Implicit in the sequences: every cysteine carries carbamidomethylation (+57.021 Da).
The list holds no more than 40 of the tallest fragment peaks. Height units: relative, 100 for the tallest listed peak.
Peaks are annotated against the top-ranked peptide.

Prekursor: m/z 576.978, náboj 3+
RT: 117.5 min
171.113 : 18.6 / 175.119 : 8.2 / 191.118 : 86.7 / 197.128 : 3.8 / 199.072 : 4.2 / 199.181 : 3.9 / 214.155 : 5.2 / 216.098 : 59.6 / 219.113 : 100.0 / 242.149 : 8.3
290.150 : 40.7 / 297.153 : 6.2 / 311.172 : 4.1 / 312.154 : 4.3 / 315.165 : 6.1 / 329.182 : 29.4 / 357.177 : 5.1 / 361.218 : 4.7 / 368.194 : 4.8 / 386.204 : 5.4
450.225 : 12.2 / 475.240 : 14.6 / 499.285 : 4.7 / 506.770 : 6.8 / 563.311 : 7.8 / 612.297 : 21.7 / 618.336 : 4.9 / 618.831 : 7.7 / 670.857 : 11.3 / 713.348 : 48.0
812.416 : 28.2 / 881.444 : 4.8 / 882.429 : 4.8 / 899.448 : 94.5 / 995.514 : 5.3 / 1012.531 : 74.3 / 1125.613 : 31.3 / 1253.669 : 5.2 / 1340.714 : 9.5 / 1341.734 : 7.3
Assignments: y1 at 175.119; y3 at 475.240; y4 at 612.297; y5 at 713.348; y5²⁺ at 357.177; y6 at 812.416; y7 at 899.448; y7²⁺ at 450.225; y8 at 1012.531; y8²⁺ at 506.770; y9 at 1125.613; y9²⁺ at 563.311; y10 at 1253.669; y11 at 1340.714; y11²⁺ at 670.857; b2 at 219.113; b3 at 290.150; y7-H2O at 881.444; y7-NH3 at 882.429; y10-H2O²⁺ at 618.336; a2 at 191.118; int. AV at 171.113; int. QL-CO at 214.155; int. SQ at 216.098; int. QL at 242.149; int. VSQ-H2O at 297.153; int. SQL-H2O at 311.172; int. VSQ at 315.165; int. SQL at 329.182; int. AVSQ at 386.204
Proposed peptide: FAAVSQLLSVTHNWR, 99%
Molecular formula: C79H121N23O21 | Monoisotopic mass: 1727.9107 Da | Bonds covered: 12 of 14 | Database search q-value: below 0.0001 | Measured neutral mass: 1727.912 Da | Order not shown by the fragments: F1-A2, N13-W14

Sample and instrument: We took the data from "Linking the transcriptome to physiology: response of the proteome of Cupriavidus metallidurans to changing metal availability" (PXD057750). The material is from Cupriavidus metallidurans CH34. Sample conditions: medium: Tris-buffered mineral salt medium with sodium gluconate. Proteolysis: trypsin. The mass spectrometer used was Orbitrap Exploris 480, with HCD as the fragmentation method.